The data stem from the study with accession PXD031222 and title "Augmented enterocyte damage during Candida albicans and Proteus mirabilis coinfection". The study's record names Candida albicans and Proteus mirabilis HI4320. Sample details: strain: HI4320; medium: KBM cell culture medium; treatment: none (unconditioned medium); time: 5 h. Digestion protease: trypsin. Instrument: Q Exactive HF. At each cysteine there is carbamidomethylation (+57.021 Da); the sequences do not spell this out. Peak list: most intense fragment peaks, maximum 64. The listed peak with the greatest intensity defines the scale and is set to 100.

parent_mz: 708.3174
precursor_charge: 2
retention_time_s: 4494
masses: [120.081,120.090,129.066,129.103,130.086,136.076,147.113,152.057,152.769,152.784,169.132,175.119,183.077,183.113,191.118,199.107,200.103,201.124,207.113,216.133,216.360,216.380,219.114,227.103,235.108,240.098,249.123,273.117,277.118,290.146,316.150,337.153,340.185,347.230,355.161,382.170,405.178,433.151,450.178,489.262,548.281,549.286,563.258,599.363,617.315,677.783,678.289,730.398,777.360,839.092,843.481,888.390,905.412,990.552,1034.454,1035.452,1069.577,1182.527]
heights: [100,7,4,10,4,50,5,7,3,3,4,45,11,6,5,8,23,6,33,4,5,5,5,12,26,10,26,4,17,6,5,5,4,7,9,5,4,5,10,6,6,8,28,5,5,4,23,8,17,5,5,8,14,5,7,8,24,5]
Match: YAFEQVDICDR
Assignment confidence: almost certain, 99%
Formula: C61H90N16O21S
Calculated monoisotopic mass: 1414.6187 Da
Mass error: +1.1 ppm
Matched intensity: 64%
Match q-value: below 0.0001
Source protein: dTDP-glucose 4,6-dehydratase (rffG, B4F1W1)
Protein positions: 55-65
Protein's organism: Proteus mirabilis
Residues the ladder does not order: Y1-A2
Peaks accounted for: 120.081: F immonium, 136.076: Y immonium, 175.119: y1, 191.118: internal-AF-CO, 207.113: a2, 219.114: internal-AF, 235.108: b2, 249.123: internal-FE-CO, 273.117: y2-NH3, 277.118: internal-FE, 290.146: y2, 382.170: b3, 405.178: internal-FEQ, 433.151: y3-NH3, 450.178: y3, 563.258: y4, 678.289: y5, 777.360: y6, 888.390: y7-NH3, 905.412: y7, 1034.454: y8, 1035.452: y8+i
Probable second peptide in the scan: AQM[+15.9949]PEILQWQR [z=2] - 200.103: b2, 617.315: y4, 730.398: y5, 843.481: y6, 1069.577: y8